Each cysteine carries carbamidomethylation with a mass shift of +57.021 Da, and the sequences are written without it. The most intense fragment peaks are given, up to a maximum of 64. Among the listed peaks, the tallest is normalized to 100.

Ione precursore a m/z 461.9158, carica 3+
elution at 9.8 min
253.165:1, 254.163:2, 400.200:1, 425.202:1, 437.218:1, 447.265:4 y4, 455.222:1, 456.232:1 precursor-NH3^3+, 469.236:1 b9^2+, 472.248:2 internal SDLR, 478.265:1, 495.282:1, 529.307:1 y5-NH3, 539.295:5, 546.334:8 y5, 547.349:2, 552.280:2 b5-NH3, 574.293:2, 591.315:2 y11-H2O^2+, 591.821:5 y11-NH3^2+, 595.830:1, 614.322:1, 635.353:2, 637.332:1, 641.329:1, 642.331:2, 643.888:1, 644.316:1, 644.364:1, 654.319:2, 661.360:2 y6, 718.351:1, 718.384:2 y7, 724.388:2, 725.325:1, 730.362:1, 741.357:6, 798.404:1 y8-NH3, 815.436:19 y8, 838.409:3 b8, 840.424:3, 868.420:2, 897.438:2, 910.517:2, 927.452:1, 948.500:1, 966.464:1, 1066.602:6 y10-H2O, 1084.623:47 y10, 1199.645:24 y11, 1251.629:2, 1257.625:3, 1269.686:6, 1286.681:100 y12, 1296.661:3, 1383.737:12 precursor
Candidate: PSDLRPGDVSGKR 0.99
Mods: none
Formula: C57H98N20O20
Intensity explained: 78%
Cleavages seen: 8 of 12
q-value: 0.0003
Protein: Caldesmon 1 (Cald1, E9QA15)
Residues: 739-751
Organism: Mus musculus
Observed mass: 1382.726 Da

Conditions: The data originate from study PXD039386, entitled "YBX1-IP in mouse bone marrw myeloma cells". Organism(s): Mus musculus. Sample details: material: bone marrow myeloma cells; treatment: immunoprecipitation with anti-YBX1 antibody; extract: YBX1 immunoprecipitate, in-gel trypsin digest. Peptides were produced with trypsin as the protease. Data were collected with CID fragmentation on Q Exactive HF.